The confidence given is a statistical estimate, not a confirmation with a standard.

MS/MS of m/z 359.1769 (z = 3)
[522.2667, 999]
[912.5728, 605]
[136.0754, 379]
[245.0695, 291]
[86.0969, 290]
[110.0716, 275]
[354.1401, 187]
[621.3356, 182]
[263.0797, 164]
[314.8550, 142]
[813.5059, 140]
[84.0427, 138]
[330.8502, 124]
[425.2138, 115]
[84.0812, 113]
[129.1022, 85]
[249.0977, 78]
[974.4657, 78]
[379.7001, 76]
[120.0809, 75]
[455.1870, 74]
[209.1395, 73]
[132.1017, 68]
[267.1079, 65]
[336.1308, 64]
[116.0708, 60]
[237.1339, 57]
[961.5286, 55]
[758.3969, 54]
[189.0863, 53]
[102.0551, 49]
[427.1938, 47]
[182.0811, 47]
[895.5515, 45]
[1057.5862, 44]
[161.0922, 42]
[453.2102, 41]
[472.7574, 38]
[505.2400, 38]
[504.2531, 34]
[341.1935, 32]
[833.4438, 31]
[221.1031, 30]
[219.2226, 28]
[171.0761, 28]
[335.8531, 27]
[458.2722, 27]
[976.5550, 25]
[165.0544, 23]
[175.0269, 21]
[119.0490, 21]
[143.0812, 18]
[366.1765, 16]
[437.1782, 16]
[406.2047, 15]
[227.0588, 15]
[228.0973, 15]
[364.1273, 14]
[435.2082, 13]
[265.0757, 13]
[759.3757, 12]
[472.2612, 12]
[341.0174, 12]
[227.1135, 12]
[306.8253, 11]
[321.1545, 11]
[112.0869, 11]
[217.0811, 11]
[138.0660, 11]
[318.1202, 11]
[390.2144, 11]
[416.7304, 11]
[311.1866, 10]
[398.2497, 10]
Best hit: TSEHVPSRY (high, 99%)
Mods: none
Elemental formula: C46H70N14O16
Monoisotopic mass: 1074.5094 Da
Precursor error: -0.5 ppm
Share of listed intensity explained: 53%
Bond coverage: 7 of 8
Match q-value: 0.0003
Source protein: Alpha/beta-tubulin-N-acetyltransferase 9 (NAT9, Q9BTE0)
Residues: 20-28
Neutral mass: 1074.509 Da
Residues whose order the peaks leave open: S7-R8
Identified fragments: 182.0811 [y1] | 425.2138 [y3] | 522.2667 [y4] | 621.3356 [y5] | 758.3969 [y6] | 379.7001 [y6 2+] | 974.4657 [y8] | 189.0863 [b2] | 455.1870 [b4] | 228.0973 [b4 2+] | 321.1545 [y2-NH3] | 504.2531 [y4-H2O] | 505.2400 [y4-NH3] | 171.0761 [b2-H2O] | 437.1782 [b4-H2O] | 161.0922 [a2] | 427.1938 [a4] | 209.1395 [internal HV-CO] | 217.0811 [internal SE] | 237.1339 [internal HV] | 249.0977 [internal EH-H2O] | 267.1079 [internal EH] | 336.1308 [internal SEH-H2O] | 341.1935 [internal PSR] | 354.1401 [internal SEH] | 366.1765 [internal EHV] | 453.2102 [internal SEHV] | 102.0551 [immonium E] | 110.0716 [immonium H] | 112.0869 [immonium R-NH3] | 136.0754 [immonium Y]

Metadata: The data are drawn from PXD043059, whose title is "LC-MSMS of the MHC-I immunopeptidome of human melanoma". Sample origin: Homo sapiens. Sample conditions: extract: MHC class I immunoprecipitated peptides. No protease digestion was performed before the peptides were measured. Spectrometer: orbitrap.